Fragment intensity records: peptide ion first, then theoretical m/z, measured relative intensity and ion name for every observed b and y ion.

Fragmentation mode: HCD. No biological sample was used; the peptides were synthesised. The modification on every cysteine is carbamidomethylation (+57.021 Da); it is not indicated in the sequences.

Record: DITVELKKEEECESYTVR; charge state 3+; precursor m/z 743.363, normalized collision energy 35
330.166(100) b3
229.118(99) b2
175.119(39) y1
625.330(38) y5
779.364(24) y12^2
1000.486(23) y16^2
900.428(23) y14^2
914.404(22) y7
375.235(20) y3
754.373(20) y6
715.317(20) y11^2
835.906(16) y13^2
538.298(14) y4
1043.446(13) y8
949.962(12) y15^2
1172.489(11) y9
274.187(9) y2
429.234(4) b4
558.277(3) b5
1301.531(3) y10
457.705(2) y7^2
593.322(1) b10^2
845.896(1) b14^2
671.361(1) b6
1056.594(1) b9
269.653(1) y4^2

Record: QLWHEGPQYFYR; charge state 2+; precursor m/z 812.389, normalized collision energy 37
930.447(100) y7
1059.489(75) y8
1196.548(43) y9
873.425(27) y6
175.119(23) y1
242.150(19) b2
1382.628(18) y10
598.778(12) y9^2
648.314(6) y4
428.229(6) b3
338.182(5) y2
485.251(5) y3

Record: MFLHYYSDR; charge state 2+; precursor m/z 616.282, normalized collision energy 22
703.305(100) y5
420.685(98) y6^2
477.227(97) y7^2
840.363(86) y6
279.116(57) b2
529.259(46) b4
175.119(43) y1
1057.445(41) b8
550.762(36) y8^2
953.448(23) y7
540.241(16) y4
377.178(12) y3

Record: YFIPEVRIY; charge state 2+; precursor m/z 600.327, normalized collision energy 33
776.430(100) y6
311.139(42) b2
388.719(20) y6^2
550.335(15) y4
889.514(15) y7
679.377(6) y5
445.261(2) y7^2
1036.583(2) y8
424.223(1) b3
182.081(1) y1
451.266(1) y3
295.165(1) y2
905.488(1) b7

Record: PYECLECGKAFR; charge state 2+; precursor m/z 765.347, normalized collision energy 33
1269.571(100) y10
1140.529(96) y9
867.414(94) y7
261.123(79) b2
738.372(73) y6
980.498(62) y8
390.166(57) b3
716.821(53) y11^2
635.289(44) y10^2
1432.635(39) y11
393.224(36) y3
175.119(32) y1
578.341(32) y5
550.197(28) b4
570.768(20) y9^2
322.187(15) y2
663.281(11) b5
792.323(8) b6
521.319(7) y4

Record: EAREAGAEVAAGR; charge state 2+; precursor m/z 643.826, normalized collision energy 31
579.305(100) y12^2
814.369(17) b8
730.384(17) y8
473.283(15) y5
930.464(15) y10
801.421(14) y9
357.188(11) b3
175.119(10) y1
913.437(7) b9
984.474(7) b10
1112.533(7) b12
374.215(6) y4
1055.512(5) b11
602.326(5) y6
457.222(5) b9^2
486.231(4) b4
543.786(4) y11^2
673.363(4) y7
614.289(3) b6
232.140(3) y2
303.178(3) y3
492.741(3) b10^2
685.326(2) b7
557.268(2) b5
201.087(1) b2
407.688(1) b8^2

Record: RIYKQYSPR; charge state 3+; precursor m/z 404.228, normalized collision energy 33
175.119(100) y1
522.267(78) y4
272.172(46) y2
561.351(45) b4
433.256(39) b3
650.326(33) y5
359.204(32) y3

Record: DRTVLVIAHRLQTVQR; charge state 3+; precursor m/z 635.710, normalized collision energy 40
175.119(100) y1
684.404(36) b6
744.436(35) y6
717.439(33) y12^2
585.336(24) b5
660.897(23) y11^2
817.497(22) y14^2
868.525(18) b8
766.973(17) y13^2
611.362(16) y10^2
631.352(15) y5
272.135(14) b2
581.346(13) b10^2
554.820(11) y9^2
503.294(11) y4
503.296(11) b9^2
472.251(10) b4
797.488(10) b7
303.178(8) y2
701.917(7) b12^2
519.302(7) y8^2
752.441(6) b13^2
866.005(6) b15^2
450.772(6) y7^2
801.976(5) b14^2
373.183(4) b3
402.246(4) y3
1005.584(3) b9
637.888(3) b11^2

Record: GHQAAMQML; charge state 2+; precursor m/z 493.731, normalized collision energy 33
465.220(100) y8^2
465.220(100) b5
724.320(81) b7
596.261(80) b6
132.102(62) y1
263.142(45) y2
323.146(35) b3
394.183(35) b4
195.088(24) b2
298.634(10) b6^2
855.360(10) b8
593.279(9) y5

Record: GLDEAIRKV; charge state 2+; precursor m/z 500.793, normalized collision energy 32
830.473(100) y7
586.404(44) y5
715.446(39) y6
415.740(31) y7^2
171.113(29) b2
515.366(24) y4
286.140(18) b3
402.282(15) y3
358.227(9) y6^2
472.282(8) y8^2
755.405(7) b7
246.181(5) y2
486.219(4) b5
293.705(3) y5^2
415.182(3) b4
883.500(3) b8
442.253(2) b8^2
378.206(1) b7^2
118.086(1) y1

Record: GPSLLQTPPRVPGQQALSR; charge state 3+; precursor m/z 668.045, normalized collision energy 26
767.926(100) y14^2
653.373(82) y12^2
703.897(72) y13^2
824.468(58) y15^2
468.282(19) b5
622.362(17) b12^2
924.526(16) y17^2
759.411(16) y7
175.119(15) y1
355.198(12) b4
242.114(11) b3
596.340(10) b6
881.010(9) y16^2
697.388(9) b7
262.151(6) y2
702.389(5) y6
856.464(5) y8
604.847(5) y11^2
155.081(5) b2
428.735(5) y8^2
778.931(3) b15^2
573.835(3) b11^2
524.301(2) b10^2
478.270(2) y9^2
574.331(2) y5
556.320(2) y10^2

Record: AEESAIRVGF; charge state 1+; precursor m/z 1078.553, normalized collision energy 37
201.087(100) b2
878.473(76) y8
749.430(74) y7
757.384(74) b7
488.199(66) b5
330.130(61) b3
417.162(40) b4
478.277(30) y4

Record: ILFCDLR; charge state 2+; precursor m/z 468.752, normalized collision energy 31
710.329(100) y5
288.203(44) y2
823.413(30) y6
563.261(24) y4
227.175(18) b2
403.230(7) y3
175.119(6) y1
355.668(5) y5^2
412.210(1) y6^2
282.134(1) y4^2
374.244(1) b3
649.301(1) b5

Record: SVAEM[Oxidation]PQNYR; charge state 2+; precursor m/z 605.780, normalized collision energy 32
677.337(100) y5
187.108(27) b2
1024.452(18) y8
824.372(17) y6
258.145(10) b3
953.415(10) y7
412.690(9) y6^2
339.172(7) y5^2
452.225(6) y3
387.187(6) b4
338.182(5) y2
175.119(5) y1
580.284(4) y4
534.223(1) b5
512.729(1) y8^2
477.211(1) y7^2
562.264(1) y9^2